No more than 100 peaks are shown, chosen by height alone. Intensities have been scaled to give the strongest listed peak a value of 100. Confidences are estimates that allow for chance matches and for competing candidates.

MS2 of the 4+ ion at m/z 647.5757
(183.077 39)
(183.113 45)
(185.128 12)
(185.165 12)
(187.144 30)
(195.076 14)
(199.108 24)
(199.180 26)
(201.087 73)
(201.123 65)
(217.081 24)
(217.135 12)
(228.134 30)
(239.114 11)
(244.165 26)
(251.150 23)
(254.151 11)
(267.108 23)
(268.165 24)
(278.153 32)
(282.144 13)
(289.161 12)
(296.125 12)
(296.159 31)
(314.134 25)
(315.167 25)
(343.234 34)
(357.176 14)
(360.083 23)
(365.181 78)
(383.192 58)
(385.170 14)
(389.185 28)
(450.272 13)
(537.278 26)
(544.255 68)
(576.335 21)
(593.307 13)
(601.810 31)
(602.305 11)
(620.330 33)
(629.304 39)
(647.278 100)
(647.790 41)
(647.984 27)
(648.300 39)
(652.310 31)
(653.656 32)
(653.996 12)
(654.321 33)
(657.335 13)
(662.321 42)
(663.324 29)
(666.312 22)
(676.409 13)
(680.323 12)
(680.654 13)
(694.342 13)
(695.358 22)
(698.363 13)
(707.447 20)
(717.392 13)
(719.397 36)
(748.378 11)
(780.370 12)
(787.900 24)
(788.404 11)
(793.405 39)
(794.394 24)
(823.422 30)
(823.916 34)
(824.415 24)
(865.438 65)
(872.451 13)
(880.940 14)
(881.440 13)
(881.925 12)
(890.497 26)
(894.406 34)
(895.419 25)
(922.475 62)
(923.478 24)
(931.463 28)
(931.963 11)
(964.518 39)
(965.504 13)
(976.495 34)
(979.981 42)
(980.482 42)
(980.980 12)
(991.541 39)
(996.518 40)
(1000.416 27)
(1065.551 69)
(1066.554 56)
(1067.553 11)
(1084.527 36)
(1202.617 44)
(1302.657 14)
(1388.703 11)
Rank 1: EALSINPTDAWSVHTVAHIHEMK selected as M+1
Est. probability: 0.85
Not ruled out: none in contention
Species: Homo sapiens
Measured neutral mass: 2586.274 Da (M+1 peak)
Residues whose order the peaks leave open: E1-A2, L3-N6, S12-V13, H20-E21, M22-K23
Peak assignments: 278.15 = y2 | 544.26 = y4 | 657.34 = y5 | 794.39 = y6 | 865.44 = y7 | 964.52 = y8 | 1065.55 = y9 | 1202.62 = y10 | 601.81 = y10(2+) | 1388.70 = y12 | 787.90 = y13(2+) | 823.42 = y14(2+) | 880.94 = y15(2+) | 931.46 = y16(2+) | 979.98 = y17(2+) | 653.66 = y17(3+) | 201.09 = b2 | 389.19 = y3-H2O | 593.31 = y10-NH3(2+) | 1084.53 = y19-H2O(2+) | 183.08 = b2-H2O | 296.16 = b3-H2O | 383.19 = b4-H2O | 296.13 = internal PTD-H2O | 314.13 = internal PTD | 315.17 = internal SIN | 385.17 = internal PTDA | 654.00 = y17(3+) M+1 | 788.40 = y13(2+) M+1 | 823.92 = y14(2+) M+1 | 824.42 = y14(2+) M+2 | 881.44 = y15(2+) M+1 | 931.96 = y16(2+) M+1 | 980.48 = y17(2+) M+1 | 980.98 = y17(2+) M+2 | 1066.55 = y9 M+1 | 1067.55 = y9 M+2

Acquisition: Taxonomy: Homo sapiens. Sample details: material: colon mucosa biopsy; clinical group: rheumatoid arthritis, gastrointestinal healthy; method: label-free LC-MS/MS, Q Exactive Plus, positive DDA. Digest: trypsin. Fragmentation: HCD.